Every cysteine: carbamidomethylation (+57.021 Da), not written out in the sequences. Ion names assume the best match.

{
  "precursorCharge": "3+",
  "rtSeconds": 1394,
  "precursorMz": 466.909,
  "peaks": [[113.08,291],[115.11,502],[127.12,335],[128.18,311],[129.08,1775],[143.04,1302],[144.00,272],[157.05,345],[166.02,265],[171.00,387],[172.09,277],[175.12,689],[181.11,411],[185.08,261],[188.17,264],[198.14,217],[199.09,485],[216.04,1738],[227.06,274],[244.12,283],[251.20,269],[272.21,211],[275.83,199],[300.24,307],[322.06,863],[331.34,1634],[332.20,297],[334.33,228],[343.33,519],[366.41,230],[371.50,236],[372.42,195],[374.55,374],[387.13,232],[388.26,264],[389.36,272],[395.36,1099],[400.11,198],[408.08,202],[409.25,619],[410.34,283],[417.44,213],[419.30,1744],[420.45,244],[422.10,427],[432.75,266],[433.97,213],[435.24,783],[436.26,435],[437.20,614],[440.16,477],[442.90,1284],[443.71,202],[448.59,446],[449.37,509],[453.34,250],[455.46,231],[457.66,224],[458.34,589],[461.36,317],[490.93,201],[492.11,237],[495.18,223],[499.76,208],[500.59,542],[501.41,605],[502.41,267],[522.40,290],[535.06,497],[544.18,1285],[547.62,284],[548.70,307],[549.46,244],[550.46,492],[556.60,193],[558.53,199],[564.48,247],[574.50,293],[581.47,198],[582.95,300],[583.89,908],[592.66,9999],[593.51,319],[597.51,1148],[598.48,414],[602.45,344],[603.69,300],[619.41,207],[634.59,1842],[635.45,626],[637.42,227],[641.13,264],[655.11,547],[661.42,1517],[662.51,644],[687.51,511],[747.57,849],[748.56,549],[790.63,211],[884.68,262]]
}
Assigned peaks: 175.12 -> y1 | 322.06 -> y2 | 419.30 -> y3 | 634.59 -> y5 | 747.57 -> y6 | 442.90 -> y7++ | 544.18 -> y9++ | 592.66 -> y10++ | 395.36 -> y10+++ | 216.04 -> b2 | 420.45 -> y3 13C | 635.45 -> y5 13C
Sequence: TNPSDHLSKPFR 99%
PTMs: none | Measured neutral mass: 1397.705 Da | Order not shown by the fragments: T1-N2, S4-D5, S8-K9

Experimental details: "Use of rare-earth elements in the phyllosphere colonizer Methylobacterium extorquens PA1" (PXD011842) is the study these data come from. The sample analysed here came from Methylorubrum extorquens PA1. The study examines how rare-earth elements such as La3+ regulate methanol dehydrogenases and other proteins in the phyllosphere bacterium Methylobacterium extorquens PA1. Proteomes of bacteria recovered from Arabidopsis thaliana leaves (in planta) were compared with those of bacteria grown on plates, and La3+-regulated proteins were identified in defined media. Sample conditions: strain: PA1; material: bacterial cells. Digested with trypsin. Setup: Orbitrap Fusion, HCD. Low-resolution MS/MS; allow 0.5 m/z on fragment masses.